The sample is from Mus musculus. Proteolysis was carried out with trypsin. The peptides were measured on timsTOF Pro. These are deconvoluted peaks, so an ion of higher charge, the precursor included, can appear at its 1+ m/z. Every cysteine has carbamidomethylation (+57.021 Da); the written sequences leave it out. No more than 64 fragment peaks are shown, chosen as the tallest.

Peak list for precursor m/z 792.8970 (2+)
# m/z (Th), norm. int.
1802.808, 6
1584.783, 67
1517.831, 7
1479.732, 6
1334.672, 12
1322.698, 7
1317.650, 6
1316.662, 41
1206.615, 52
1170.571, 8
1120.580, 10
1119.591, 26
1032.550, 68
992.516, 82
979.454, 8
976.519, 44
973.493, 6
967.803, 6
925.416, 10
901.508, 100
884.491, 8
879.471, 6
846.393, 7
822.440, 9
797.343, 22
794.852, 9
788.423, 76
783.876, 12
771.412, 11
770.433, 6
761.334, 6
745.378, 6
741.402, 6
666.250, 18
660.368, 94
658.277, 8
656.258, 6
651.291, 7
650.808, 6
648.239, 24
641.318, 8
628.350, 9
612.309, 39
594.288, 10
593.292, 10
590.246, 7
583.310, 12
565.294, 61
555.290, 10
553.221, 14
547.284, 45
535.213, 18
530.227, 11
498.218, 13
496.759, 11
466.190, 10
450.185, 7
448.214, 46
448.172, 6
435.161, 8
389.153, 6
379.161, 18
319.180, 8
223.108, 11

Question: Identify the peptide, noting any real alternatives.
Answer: SYQSSMLQLVESGR
Conf.: fairly high

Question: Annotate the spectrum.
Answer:
448.214,y4
547.284,y5
660.368,y6
788.423,y7
901.508,y8
1032.550,y9
1119.591,y10
1206.615,y11
1334.672,y12
379.161,b3
466.190,b4
553.221,b5
797.343,b7
925.416,b8
884.491,y8-NH3
1316.662,y12-H2O
1317.650,y12-NH3
1479.732,y13-H2O
535.213,b5-H2O
666.250,b6-H2O
223.108,a2
783.876,prec-H2O 2+

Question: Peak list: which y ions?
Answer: y4, y5, y6, y7, y8, y9, y10, y11 and y12.

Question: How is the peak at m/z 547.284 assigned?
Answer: At m/z 547.284: y5, corresponding to the last 5 residues (VESGR), charge 1+.